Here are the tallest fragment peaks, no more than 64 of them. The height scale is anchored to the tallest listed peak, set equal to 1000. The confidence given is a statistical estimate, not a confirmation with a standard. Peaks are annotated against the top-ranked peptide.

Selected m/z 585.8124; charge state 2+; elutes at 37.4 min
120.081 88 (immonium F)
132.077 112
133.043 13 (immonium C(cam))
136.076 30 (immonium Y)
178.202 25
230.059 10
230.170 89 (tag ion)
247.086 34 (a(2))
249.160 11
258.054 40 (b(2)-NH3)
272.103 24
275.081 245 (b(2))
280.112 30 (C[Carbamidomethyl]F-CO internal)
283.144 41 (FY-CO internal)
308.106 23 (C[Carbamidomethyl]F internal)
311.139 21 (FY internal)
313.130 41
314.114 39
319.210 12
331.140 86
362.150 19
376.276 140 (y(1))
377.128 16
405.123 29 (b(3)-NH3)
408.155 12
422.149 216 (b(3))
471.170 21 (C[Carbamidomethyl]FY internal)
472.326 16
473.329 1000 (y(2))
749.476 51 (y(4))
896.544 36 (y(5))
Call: NC[Carbamidomethyl]FYIPK[TMT6plex] (90%)
Modifications: carbamidomethylation on C2 and a TMT 6/10/11-plex tag on K7; Formula: C52[13C]4H84N11[15N]O13S; Calculated mass: 1169.6106 Da; Precursor mass error: -0.3 ppm; Matched intensity: 84%; Bond coverage: 4 of 6

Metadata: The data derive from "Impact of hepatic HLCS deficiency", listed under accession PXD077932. Species: Mus musculus. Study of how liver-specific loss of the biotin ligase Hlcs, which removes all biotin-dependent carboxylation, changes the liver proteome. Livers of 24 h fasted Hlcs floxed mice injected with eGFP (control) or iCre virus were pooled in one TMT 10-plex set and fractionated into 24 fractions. Sample details: run type: fraction series; material: liver; genotype: Hlcs floxed; time: 24 h fasted; tmt mix: eGFP-injected control and iCre-injected Hlcs liver knockout; fraction: 2. The protein sample was treated with trypsin for digestion. For these measurements the instrument was Orbitrap Fusion Lumos and fragmentation was done by HCD.